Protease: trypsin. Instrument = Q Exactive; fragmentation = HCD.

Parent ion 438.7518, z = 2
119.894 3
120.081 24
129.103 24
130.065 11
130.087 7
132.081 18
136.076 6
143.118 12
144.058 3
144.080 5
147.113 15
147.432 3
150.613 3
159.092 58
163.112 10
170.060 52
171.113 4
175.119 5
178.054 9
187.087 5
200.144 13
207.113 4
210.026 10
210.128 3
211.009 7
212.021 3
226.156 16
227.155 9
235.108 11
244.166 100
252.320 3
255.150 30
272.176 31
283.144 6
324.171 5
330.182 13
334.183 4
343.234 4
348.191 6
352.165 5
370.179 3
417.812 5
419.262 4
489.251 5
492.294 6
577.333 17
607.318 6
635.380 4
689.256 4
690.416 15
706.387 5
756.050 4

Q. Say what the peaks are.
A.
| m/z | ion |
|---|---|
| 147.113 | y1 |
| 244.166 | y2 |
| 343.234 | y3 |
| 577.333 | y5 |
| 690.416 | y6 |
| 129.103 | y1-H2O |
| 130.087 | y1-NH3 |
| 226.156 | y2-H2O |
| 272.176 | a2 |
| 207.113 | internal SF-CO |
| 235.108 | internal SF |
| 330.182 | internal LSF-H2O |
| 348.191 | internal LSF |
| 120.081 | Imm-F |
| 159.092 | Imm-W |

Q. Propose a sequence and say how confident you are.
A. WLSFVPK
P(correct): 98%

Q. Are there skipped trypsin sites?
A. No.

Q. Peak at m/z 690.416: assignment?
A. The identity of the m/z 690.416 peak is y6: the last 6 residues (LSFVPK), charge 1+.

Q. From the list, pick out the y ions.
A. y1, y2, y3, y5 and y6.

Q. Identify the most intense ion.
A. At m/z 244.166: y2, corresponding to the last 2 residues (PK), charge 1+.